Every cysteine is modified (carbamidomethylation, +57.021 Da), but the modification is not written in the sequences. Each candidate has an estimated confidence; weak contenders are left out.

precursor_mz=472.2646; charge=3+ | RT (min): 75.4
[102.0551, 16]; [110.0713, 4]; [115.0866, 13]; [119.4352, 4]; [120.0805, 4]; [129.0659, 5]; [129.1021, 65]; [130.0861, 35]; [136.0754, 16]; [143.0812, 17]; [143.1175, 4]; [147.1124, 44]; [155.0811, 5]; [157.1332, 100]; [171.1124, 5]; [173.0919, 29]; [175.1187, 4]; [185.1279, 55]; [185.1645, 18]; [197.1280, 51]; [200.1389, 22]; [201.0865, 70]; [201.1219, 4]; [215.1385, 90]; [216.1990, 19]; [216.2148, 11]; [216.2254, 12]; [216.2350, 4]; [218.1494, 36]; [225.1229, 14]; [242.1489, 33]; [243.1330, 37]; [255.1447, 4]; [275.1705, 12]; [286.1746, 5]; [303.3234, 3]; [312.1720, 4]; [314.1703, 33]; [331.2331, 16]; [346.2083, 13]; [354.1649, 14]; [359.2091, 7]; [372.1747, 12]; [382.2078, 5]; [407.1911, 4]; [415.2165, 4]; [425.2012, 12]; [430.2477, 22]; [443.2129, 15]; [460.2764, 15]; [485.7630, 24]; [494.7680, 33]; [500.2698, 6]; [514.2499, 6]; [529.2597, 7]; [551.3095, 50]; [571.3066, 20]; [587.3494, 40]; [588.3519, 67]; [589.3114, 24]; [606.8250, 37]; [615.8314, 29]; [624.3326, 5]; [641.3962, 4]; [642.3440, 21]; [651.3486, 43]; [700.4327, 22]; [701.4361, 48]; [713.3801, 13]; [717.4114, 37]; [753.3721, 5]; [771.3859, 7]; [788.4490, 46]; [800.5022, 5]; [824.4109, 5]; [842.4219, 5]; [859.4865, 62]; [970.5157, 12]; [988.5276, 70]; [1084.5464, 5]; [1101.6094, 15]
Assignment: LAEIEAAKEELAK [99%]
Modified residues: none
Monoisotopic mass: 1413.7715 Da
Share of listed intensity explained: 71%
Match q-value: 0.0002
From protein: ATP synthase subunit b (atpF, B9L7Y2)
Residues: 97-109
Observed mass: 1413.772 Da
Annotation:
ion	m/z
a2+	157.1332
internal EI-CO	215.1385
internal AE	201.0865
y9+	988.5276
y1-H2O+	129.1021
y8+	859.4865
b2+	185.1279
y10++	551.3095
y7+	788.4490
y1+	147.1124
y12++	651.3486
internal EI	243.1330
y6+	717.4114
y11-H2O++	606.8250
y2+	218.1494
y1-NH3+	130.0861
b3+	314.1703
y9++	494.7680
y11++	615.8314
internal AE-CO	173.0919
y9-H2O++	485.7630
y5+	589.3114
y8++	430.2477
y2-H2O+	200.1389
y12-H2O++	642.3440
y5-H2O+	571.3066
imm E	102.0551
y3+	331.2331
y4+	460.2764
y10+	1101.6094
internal AEIE	443.2129
internal EIE-H2O	354.1649
internal EI-H2O	225.1229
internal EIE	372.1747
y9-H2O+	970.5157
y6++	359.2091
internal KEEL	500.2698
b10+	1084.5464
a3+	286.1746
y2-NH3+	201.1219
Looks chimeric with: AAVLGAIAGAK, 2+, precursor 471.29. Ions: b2+ 143.0812, b3+ 242.1489, y3+ 275.1705, y4+ 346.2083, y7+ 587.3494, y8+ 700.4327

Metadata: Derived from Nautilia sp. PV-1. Recorded for this sample: strain: PV-1; material: cells; genome: NZ_CP026530. The proteins underwent trypsin digestion. What were the spectra measured on? Q Exactive HF.